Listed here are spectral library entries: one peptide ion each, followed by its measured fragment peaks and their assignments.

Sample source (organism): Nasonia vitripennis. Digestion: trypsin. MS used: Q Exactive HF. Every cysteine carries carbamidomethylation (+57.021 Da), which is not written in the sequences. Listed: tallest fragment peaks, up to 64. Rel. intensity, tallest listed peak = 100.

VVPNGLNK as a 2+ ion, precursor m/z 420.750
BEGIN PEAKS
60.0451,7%
70.0657,40% <imm P>
72.0813,91% <imm V>
74.0605,9%
84.0448,25%
84.0812,29% <imm K-NH3>
86.0968,87% <imm L/I>
88.0396,11%
101.0711,7%
102.0551,16%
104.0529,12%
110.0714,21%
115.0869,4%
120.0807,38%
129.1021,49% <y1-H2O>
130.0863,12% <y1-NH3>
136.0754,34%
147.1126,22% <y1>
153.0649,5%
155.0810,4%
159.0755,4%
171.0761,50%
171.1129,5% <internal-GL>
171.1489,100% <a2>
173.0922,7%
173.1279,9%
175.1188,24%
187.1434,3%
189.0865,6%
197.1286,5% <internal-VP>
199.1437,29% <b2>
207.1131,4%
209.1037,5%
212.1025,6% <internal-PN>
215.1389,4%
218.1492,4%
219.0793,46%
226.1198,4%
244.1649,12%
247.0738,10%
253.0932,6%
261.1554,9% <y2>
269.1231,7% <internal-PNG>
313.1673,8% <y6-NH3++>
318.1238,6%
321.6811,67% <y6++>
324.1295,6%
335.1487,7%
354.2122,5%
382.2079,5% <internal-PNGL>
411.1738,4%
431.2603,10% <y4>
434.2148,6%
438.2076,4%
479.2249,4%
491.2398,20%
496.2537,4% <internal-PNGLN>
497.2362,6%
502.2712,9%
514.2602,6%
528.2798,4% <y5-NH3>
545.3041,12% <y5>
592.2861,22%
642.3564,39% <y6>
END PEAKS
Probability: 95%

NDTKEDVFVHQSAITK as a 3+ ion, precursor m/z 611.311
BEGIN PEAKS
129.1021,100% <y1-H2O>
130.0862,43% <y1-NH3>
136.0752,6%
147.1124,61% <y1>
184.0713,17%
202.0816,22% <a2>
213.0497,6% <b2-NH3>
230.0768,48% <b2>
230.1485,36% <y2-H2O>
248.1598,70% <y2>
266.1230,9% <internal-HQ>
302.5095,10%
331.1219,15% <b3>
344.1438,7% <internal-EDV>
361.2425,6% <y3>
392.7175,71% <y7++>
424.1897,15% <internal-HQSA>
442.2503,9% <y8++>
461.2256,6%
474.2121,7%
515.7856,14% <y9++>
519.3148,35% <y5>
534.9509,7% <y14+++>
535.2853,20%
537.2736,16%
565.3184,18% <y10++>
573.2852,14%
593.2736,7% <b10++>
605.6317,19% <precursor-NH3+++>
613.3253,14%
620.3143,6%
622.8247,13% <y11++>
629.3561,15% <y6-H2O>
630.3422,21% <y6-NH3>
647.3710,70% <y6>
657.2992,7% <b11++>
660.3236,6%
670.3257,6%
678.3472,22% <y12-H2O++>
687.3572,46% <y12++>
700.8361,11% <b12++>
703.2847,21% <b6>
718.3681,8%
720.3535,8%
727.3388,32% <b13-H2O++>
736.3399,20% <b13++>
751.4056,31% <y13++>
778.8764,6%
784.4313,95% <y7>
788.3764,6%
792.8898,9% <b14++>
801.9199,19% <y14++>
802.3516,33% <b7>
803.3651,6%
819.4167,9%
881.4197,6%
883.5063,25% <y8>
884.4884,9%
931.4075,6% <b8-H2O>
949.4183,33% <b8>
994.5009,6%
1030.5530,20% <y9>
1048.4890,24% <b9>
1126.5377,9%
END PEAKS
Probability: 99%

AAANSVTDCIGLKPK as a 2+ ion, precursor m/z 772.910
BEGIN PEAKS
115.0866,10% <a2>
129.1019,63% <y1-H2O>
132.0763,15%
143.0811,23% <b2>
147.1123,20% <y1>
175.1183,18%
187.0706,14%
214.1180,13% <b3>
226.0815,14%
226.1534,10% <y2-H2O>
243.1071,22%
243.1334,18%
244.1644,53% <y2>
248.1600,10%
254.1491,9%
257.1226,12% <internal-AAN>
282.1442,12%
283.1386,9%
300.1547,16%
304.1606,11%
314.1707,15%
328.1597,9% <b4>
361.2428,26%
371.1659,14%
372.2591,21% <y3>
385.2423,9%
411.1860,20%
413.2383,23%
415.1968,9% <b5>
429.1967,18%
433.2041,9%
460.3136,9%
502.2289,9%
514.2869,13%
526.3258,9%
528.3016,9%
542.3631,18% <y5>
561.2614,17%
609.3560,9%
632.3075,14%
642.8184,11% <b13-NH3++>
666.3552,13% <y12++>
690.3375,10%
692.2983,29%
701.8690,19% <y13++>
708.3654,8%
755.4769,26%
763.8848,14%
764.3845,20% <precursor-NH3++>
805.3857,48%
815.4907,13%
857.3506,8%
918.4652,29%
930.5068,14% <y8>
1003.4537,100% <b10>
1031.5504,67% <y9>
1046.5276,30%
1116.5343,18%
1130.6169,24% <y10>
1157.5599,9%
1174.5901,29%
1217.6566,21% <y11>
1302.6464,21%
1303.6340,13%
END PEAKS
Probability: 99%